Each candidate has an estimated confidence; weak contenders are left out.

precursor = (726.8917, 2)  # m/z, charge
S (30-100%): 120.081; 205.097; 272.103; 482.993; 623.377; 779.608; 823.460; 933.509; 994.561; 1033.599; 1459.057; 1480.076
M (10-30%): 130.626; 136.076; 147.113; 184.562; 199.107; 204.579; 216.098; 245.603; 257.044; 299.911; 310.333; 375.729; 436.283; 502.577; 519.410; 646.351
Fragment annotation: y1 (147.113); y5 (623.377); y7 (823.460); y9 (1033.599); b2 (205.097); immonium F (120.081); immonium Y (136.076)
Call: FGTNPIAEVYTIK
How sure: 90%
Other candidates: none
Modified residues: none
Chemical formula: C68H105N15O20
Theoretical neutral mass: 1451.7660 Da
Precursor error: +1.9 ppm
Intensity explained: 34%
Cleavages seen: 5 of 12
Organism: Candidatus Thiodictyon
Order not fixed by the main ion series: F1-G2, T3-N4, P5-I6, A7-E8, V9-I12

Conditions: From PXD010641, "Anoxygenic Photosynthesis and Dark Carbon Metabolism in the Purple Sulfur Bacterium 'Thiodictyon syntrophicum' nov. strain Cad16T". The sample analysed here came from Candidatus Thiodictyon syntrophicum str. Cad16. Conditions of this sample: strain: Cad16T; genome: GCA_002813775.1; material: cells from in situ dialysis bag culture; medium: autotrophic Pfennig's medium II; setting: Lake Cadagno chemocline, in situ. Digestion: trypsin. Fragmentation was carried out by HCD, with Q Exactive as the instrument.